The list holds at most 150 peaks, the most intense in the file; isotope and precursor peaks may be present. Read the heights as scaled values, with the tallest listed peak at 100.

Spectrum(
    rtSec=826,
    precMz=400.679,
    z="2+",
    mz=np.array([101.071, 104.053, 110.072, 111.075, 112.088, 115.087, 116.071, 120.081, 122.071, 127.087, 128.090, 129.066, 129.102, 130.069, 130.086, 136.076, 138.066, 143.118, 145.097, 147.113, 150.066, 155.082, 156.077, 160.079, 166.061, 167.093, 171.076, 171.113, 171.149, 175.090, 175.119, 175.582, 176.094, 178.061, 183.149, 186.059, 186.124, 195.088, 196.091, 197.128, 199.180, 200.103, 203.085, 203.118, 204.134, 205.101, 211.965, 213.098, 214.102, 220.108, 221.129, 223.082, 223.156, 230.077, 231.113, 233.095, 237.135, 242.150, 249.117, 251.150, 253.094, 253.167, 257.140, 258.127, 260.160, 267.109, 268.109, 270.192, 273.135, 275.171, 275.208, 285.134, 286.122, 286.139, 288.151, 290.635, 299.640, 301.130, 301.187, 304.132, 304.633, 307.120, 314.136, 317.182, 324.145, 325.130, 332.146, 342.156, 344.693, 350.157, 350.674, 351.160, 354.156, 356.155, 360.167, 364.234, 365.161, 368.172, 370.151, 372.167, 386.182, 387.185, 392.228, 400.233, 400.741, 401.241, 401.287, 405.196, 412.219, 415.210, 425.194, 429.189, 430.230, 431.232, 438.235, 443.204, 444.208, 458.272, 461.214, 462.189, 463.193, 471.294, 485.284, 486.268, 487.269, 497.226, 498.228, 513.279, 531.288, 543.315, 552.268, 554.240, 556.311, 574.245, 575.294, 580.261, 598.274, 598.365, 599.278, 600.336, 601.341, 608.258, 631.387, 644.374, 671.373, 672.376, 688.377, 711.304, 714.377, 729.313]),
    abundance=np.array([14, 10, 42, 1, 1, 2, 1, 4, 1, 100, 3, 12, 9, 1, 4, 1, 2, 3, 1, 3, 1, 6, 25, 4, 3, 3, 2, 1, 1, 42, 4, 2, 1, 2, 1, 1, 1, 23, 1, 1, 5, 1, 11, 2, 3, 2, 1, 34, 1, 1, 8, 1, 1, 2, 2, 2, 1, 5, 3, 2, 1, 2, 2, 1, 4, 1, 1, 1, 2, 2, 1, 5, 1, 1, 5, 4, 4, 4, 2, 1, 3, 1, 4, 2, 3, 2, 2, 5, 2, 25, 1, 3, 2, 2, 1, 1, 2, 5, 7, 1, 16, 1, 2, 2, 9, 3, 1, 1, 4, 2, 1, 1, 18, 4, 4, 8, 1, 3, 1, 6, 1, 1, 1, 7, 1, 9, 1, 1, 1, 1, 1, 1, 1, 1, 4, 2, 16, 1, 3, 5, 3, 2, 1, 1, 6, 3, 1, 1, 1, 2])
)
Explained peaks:
y1 +H: 156.077
y2 +G: 213.098
y3 +H: 350.157
y4 +F: 497.226
y4^2: 249.117
y5 +T: 598.274
y5^2: 299.640
y6 +M: 729.313
y6^2: 365.161
b2 +AM: 203.085
b3 +T: 304.132
y1-H2O: 138.066
y2-H2O: 195.088
y3-H2O: 332.146
y5-H2O: 580.261
y5-H2O^2: 290.635
y6-H2O: 711.304
y6-H2O^2: 356.155
b3-H2O: 286.122
b6-H2O^2: 314.136
a2: 175.090
int(FHG): 342.156
int(TFH-H2O): 368.172
int(TFH): 386.182
int(TFHG): 443.204
imm. M: 104.053
imm. H: 110.072
imm. F: 120.081
imm. H 13C: 111.075
a2 13C: 176.094
y2-H2O 13C: 196.091
y2 13C: 214.102
y3 13C: 351.160
int(TFH) 13C: 387.185
int(TFHG) 13C: 444.208
y4 13C: 498.228
y5 13C: 599.278
Candidate sequences:
  AMTFHGH (prob. 0.99)
Modifications: none
Calculated monoisotopic mass: 799.3435 Da
Bonds covered: 6 of 6
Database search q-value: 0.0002
From protein: Laminin subunit alpha-5 (LAMA5, O15230)
Taxon: Homo sapiens
Specificity: one end was not made by the enzyme
Order taken from the database: none

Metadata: Source species: Homo sapiens. Sample conditions: material: brain microvessels; extract: tryptic peptides (FASP). Enzyme used for proteolysis: trypsin. Spectra were acquired by HCD fragmentation; the instrument was Q Exactive HF.